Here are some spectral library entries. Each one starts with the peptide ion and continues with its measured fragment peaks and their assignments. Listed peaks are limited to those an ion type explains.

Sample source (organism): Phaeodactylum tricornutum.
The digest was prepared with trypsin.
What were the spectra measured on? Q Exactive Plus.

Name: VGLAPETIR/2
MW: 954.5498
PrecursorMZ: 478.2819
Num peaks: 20
70.066 290 Imm-P
72.082 399 Imm-V
74.061 62 Imm-T
84.045 85 Imm-E-H2O
86.097 999 Imm-L/I
102.055 63 Imm-E
129.102 272 a2
143.118 83 internal-GL-CO
157.097 64 b2
157.134 118 internal-LA-CO
158.092 35 y1-NH3
171.113 57 internal-GL
175.119 169 y1
185.128 36 internal-LA
270.181 103 b3
308.176 105 y5^2+
389.251 37 y3
615.346 236 y5
686.384 107 y6
856.488 67 y8
Probability correct: 0.99